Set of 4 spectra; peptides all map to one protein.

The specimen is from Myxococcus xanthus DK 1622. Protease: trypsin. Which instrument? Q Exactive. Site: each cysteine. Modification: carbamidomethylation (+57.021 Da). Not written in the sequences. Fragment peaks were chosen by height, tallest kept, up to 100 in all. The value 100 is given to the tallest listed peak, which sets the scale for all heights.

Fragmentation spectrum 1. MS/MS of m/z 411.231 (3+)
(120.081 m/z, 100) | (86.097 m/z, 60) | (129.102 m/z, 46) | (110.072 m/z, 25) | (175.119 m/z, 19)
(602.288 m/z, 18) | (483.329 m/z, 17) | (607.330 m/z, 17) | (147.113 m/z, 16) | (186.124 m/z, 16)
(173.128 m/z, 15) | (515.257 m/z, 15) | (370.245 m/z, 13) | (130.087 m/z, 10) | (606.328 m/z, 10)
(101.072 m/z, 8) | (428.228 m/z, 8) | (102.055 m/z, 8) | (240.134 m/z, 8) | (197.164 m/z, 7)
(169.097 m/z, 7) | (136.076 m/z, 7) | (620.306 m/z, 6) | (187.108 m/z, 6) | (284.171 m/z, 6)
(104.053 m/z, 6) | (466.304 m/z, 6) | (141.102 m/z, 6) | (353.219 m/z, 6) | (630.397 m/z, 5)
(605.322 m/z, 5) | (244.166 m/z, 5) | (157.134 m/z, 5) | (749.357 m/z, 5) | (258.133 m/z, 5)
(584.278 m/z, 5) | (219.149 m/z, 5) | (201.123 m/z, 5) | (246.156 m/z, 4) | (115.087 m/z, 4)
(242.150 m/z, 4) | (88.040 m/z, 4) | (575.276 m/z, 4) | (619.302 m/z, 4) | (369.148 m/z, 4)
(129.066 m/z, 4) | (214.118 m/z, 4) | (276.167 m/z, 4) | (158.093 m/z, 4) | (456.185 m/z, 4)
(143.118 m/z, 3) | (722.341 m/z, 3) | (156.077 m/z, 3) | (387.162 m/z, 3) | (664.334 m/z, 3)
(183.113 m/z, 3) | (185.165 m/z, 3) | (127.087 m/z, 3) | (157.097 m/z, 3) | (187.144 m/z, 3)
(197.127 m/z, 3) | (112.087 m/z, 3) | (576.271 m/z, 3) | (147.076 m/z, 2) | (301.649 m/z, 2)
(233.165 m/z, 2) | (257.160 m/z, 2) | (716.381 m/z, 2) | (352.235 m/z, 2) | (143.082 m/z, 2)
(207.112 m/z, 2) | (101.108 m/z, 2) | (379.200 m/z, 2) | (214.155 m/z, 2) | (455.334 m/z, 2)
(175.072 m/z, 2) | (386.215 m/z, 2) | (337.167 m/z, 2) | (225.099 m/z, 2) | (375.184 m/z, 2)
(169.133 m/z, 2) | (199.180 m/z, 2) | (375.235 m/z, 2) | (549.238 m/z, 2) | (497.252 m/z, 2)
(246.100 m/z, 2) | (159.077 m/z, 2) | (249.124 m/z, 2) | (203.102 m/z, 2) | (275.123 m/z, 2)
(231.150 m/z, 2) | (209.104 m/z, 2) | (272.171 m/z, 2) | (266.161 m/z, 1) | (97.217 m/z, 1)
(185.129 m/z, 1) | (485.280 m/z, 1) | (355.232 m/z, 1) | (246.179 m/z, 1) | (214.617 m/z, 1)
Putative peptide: KQILFSSGSHK
Reliability: high, 99%
Alternative assignments: none
What each peak is: 120.08 b2-H2O++, 86.10 Imm-L/I, 129.10 y1-H2O, 110.07 Imm-H, 602.29 y6, 483.33 b4, 147.11 y1, 515.26 y5, 370.25 b3, 130.09 y1-NH3, 101.07 Imm-Q, 428.23 y4, 240.13 b2-NH3, 284.17 y2, 466.30 b4-NH3, 353.22 b3-NH3, 630.40 b5, 749.36 y7, 258.13 y5++, 584.28 y6-H2O, 242.15 QI internal, 147.08 SS-CO internal, 301.65 y6++, 233.17 b4-H2O++, 257.16 b2, 352.24 b3-H2O, 101.11 a1, 214.16 QI-CO internal, 455.33 a4, 175.07 SS internal, 225.10 SH internal, 375.18 y7++, 497.25 y5-H2O, 249.12 y5-H2O++, 266.16 y2-H2O, 355.23 QIL internal, 214.62 y4++

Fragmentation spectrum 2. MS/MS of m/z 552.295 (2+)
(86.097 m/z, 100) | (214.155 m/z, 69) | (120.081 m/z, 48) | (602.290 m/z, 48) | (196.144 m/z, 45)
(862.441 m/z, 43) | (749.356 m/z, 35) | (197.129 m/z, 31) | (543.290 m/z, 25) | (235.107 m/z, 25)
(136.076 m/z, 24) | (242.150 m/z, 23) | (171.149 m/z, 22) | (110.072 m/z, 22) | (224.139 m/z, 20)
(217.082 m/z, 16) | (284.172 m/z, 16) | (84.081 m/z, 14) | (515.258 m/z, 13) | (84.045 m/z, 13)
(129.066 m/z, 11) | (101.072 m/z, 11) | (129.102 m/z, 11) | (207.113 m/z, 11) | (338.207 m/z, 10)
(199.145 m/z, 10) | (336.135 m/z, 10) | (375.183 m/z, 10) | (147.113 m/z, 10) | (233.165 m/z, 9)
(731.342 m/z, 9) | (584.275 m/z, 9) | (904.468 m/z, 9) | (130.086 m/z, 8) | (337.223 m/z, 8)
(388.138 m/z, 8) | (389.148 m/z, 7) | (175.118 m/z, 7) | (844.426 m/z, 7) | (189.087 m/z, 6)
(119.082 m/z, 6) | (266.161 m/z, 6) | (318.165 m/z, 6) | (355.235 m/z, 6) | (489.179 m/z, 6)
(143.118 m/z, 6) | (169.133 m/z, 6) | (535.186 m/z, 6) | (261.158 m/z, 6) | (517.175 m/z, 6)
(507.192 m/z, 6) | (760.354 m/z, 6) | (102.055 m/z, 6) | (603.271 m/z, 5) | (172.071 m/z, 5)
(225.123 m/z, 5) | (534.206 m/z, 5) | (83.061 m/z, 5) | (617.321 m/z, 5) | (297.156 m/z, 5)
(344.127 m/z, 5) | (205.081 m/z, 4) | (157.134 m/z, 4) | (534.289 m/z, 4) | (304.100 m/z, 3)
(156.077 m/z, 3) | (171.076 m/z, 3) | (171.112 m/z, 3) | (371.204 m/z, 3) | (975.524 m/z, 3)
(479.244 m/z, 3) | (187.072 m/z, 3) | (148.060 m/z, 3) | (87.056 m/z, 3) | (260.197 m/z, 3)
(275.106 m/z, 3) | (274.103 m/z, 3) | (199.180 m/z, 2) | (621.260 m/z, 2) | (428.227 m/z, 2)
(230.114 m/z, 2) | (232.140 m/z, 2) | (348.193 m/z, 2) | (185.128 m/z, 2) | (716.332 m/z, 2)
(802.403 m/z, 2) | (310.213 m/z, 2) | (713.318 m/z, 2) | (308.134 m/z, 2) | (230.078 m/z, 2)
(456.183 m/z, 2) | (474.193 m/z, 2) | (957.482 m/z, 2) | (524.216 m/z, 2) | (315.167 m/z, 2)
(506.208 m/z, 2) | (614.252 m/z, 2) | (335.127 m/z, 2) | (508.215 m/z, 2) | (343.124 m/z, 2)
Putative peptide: QILFSSGSHK
Reliability: high, 99%
Alternative assignments: none
What each peak is: 86.10 Imm-L/I, 214.16 a2, 120.08 Imm-F, 602.29 y6, 862.44 y8, 749.36 y7, 543.29 parent-H2O++, 235.11 FS internal, 242.15 b2, 110.07 Imm-H, 224.14 b2-H2O, 284.17 y2, 84.08 Imm-K-NH3, 515.26 y5, 84.05 Imm-Q-NH3, 101.07 a1, 129.10 y1-H2O, 207.11 FS-CO internal, 338.21 b3-NH3, 375.18 y7++, 147.11 y1, 233.17 LF-CO internal, 731.34 y7-H2O, 584.28 y6-H2O, 130.09 y1-NH3, 337.22 b3-H2O, 844.43 y8-H2O, 266.16 y2-H2O, 355.24 b3, 261.16 LF internal, 225.12 b2-NH3, 371.20 y3, 975.52 y9, 479.24 b9++, 428.23 y4, 348.19 LFS internal, 802.40 b8-H2O, 957.48 b9

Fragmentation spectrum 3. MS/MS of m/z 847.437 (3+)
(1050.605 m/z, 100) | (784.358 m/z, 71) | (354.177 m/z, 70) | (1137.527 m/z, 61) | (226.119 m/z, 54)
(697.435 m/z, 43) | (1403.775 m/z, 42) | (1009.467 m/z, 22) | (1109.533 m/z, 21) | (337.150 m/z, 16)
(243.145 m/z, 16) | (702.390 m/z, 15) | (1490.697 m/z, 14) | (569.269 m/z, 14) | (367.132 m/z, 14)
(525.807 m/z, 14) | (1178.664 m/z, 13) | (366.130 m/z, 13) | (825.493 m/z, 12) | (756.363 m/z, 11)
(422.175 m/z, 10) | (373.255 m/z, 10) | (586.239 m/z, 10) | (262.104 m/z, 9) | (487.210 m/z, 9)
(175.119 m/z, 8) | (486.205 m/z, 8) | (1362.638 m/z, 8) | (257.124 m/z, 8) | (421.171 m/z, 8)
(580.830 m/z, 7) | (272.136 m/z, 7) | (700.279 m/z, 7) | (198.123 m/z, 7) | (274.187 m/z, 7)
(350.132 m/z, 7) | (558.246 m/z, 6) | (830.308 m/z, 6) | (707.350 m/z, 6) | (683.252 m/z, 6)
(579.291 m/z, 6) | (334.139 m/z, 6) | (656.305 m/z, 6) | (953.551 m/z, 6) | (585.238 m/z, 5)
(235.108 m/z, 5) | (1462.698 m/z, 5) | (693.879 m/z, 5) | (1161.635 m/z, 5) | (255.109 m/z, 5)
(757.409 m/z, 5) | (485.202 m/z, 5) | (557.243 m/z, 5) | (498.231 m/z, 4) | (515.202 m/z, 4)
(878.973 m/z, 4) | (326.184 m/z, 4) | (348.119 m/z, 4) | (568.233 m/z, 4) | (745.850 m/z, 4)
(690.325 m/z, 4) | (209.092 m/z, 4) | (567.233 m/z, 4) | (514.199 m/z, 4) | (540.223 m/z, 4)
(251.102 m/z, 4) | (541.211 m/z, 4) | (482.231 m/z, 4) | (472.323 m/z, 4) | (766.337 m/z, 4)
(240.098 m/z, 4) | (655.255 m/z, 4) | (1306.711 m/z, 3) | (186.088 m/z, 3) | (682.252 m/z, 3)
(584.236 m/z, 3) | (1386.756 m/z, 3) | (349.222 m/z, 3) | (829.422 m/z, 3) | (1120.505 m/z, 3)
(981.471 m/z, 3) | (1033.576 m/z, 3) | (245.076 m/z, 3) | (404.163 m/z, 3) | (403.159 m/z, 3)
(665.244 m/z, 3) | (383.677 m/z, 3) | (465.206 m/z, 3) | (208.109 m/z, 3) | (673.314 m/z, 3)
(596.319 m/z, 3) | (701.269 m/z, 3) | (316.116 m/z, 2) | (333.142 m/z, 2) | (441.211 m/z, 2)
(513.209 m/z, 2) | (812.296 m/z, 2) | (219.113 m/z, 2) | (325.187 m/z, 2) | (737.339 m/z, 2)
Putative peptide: DRPEASQPQQPQQPQQPQVVVR
Reliability: high, 99%
Alternative assignments: none
What each peak is: 1050.61 y9, 784.36 b7, 354.18 QPQ internal, 1137.53 b10, 226.12 QP internal, 697.44 y6, 1403.78 y12, 1009.47 b9, 1109.53 a10, 702.39 y12++, 1490.70 b13, 569.27 b5, 525.81 y9++, 1178.66 y10, 825.49 y7, 756.36 a7, 373.26 y3, 175.12 y1, 1362.64 b12, 257.12 QQ internal, 272.14 b2, 198.12 QP-CO internal, 274.19 y2, 707.35 PQQPQQ internal, 579.29 PQQPQ internal, 656.31 b6, 953.55 y8, 1462.70 a13, 693.88 y12-NH3++, 1161.64 y10-NH3, 255.11 b2-NH3, 498.23 b4, 878.97 y15++, 745.85 b13++, 472.32 y4, 1306.71 y11, 1386.76 y12-NH3, 349.22 y6++, 1120.51 b10-NH3, 981.47 a9, 1033.58 y9-NH3, 383.68 b7-H2O++, 673.31 b12-NH3++, 441.21 b8++, 325.19 PQV internal, 737.34 b13-NH3++

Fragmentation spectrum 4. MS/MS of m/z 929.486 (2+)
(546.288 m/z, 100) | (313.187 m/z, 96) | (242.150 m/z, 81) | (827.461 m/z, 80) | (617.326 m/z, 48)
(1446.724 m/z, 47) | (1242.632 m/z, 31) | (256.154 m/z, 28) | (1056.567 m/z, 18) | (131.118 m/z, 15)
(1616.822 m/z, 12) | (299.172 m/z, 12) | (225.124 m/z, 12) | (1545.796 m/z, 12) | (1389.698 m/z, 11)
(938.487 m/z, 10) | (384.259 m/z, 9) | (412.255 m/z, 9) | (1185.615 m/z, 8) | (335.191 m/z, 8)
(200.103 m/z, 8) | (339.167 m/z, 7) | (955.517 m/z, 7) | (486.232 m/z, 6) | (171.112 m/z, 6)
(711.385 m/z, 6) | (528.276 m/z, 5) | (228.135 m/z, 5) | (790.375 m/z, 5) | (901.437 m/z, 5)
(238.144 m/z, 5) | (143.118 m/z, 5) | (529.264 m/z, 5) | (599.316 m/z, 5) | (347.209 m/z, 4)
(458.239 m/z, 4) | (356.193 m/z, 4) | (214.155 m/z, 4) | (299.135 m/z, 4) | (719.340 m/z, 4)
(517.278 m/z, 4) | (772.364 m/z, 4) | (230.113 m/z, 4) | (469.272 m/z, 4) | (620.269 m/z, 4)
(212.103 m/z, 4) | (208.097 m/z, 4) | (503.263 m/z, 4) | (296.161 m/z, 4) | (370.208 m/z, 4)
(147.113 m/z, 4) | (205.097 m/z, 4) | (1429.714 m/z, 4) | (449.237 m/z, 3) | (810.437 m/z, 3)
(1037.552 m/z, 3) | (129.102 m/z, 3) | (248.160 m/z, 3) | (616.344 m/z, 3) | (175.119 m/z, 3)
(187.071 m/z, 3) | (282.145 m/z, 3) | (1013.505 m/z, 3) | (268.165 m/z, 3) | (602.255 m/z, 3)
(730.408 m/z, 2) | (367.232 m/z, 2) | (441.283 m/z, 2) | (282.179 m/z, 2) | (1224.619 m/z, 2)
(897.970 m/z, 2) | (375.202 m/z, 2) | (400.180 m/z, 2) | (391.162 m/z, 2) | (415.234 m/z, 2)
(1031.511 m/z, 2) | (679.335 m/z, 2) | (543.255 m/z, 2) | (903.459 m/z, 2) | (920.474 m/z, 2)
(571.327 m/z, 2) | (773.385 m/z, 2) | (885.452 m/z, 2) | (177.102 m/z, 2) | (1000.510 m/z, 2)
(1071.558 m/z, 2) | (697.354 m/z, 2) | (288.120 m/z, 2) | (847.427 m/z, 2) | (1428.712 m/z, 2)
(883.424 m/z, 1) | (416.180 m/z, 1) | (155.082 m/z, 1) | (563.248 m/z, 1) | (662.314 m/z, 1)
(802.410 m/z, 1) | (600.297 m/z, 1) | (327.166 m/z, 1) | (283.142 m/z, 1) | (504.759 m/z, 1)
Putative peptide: IQAVGFGETQPIAPNSTK
Reliability: high, 99%
Alternative assignments: none
What each peak is: 546.29 y5, 313.19 b3, 242.15 b2, 827.46 y8, 617.33 y6, 1446.72 y14, 1242.63 y12, 1056.57 y10, 1616.82 y16, 299.17 QAV internal, 225.12 b2-NH3, 1545.80 y15, 1389.70 y13, 938.49 y9-NH3, 384.26 a4, 412.26 b4, 1185.62 y11, 335.19 y3, 200.10 QA internal, 955.52 y9, 171.11 AV internal, 528.28 y5-H2O, 228.14 AVG internal, 143.12 AV-CO internal, 529.26 y5-NH3, 599.32 b6-NH3, 356.19 QAVG internal, 214.16 a2, 299.14 PNS internal, 230.11 TQ internal, 469.27 b5, 212.10 PN internal, 296.16 b3-NH3, 147.11 y1, 205.10 GF internal, 449.24 y4, 810.44 y8-NH3, 129.10 y1-H2O, 248.16 y2, 616.34 b6, 187.07 GE internal, 1013.51 b10-H2O, 730.41 y7, 441.28 a5, 282.18 PIA internal, 1224.62 b12-NH3, 375.20 AVGF internal, 400.18 PNST internal, 391.16 GFGE internal, 1031.51 b10, 903.46 b9, 920.47 parent-H2O++, 885.45 b9-H2O, 177.10 GF-CO internal, 288.12 GET internal, 1428.71 y14-H2O, 416.18 GETQ internal, 802.41 b8, 600.30 y6-NH3, 327.17 TQP internal, 283.14 APN internal

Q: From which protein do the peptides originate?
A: OmpA domain protein (MXAN_5194, Q1D1X6).

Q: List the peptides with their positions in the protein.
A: DRPEASQPQQPQQPQQPQVVVR (110-131), KQILFSSGSHK (368-378), QILFSSGSHK (369-378), IQAVGFGETQPIAPNSTK (444-461).

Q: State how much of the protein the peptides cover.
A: Sequence coverage: 51/476 residues, 11%.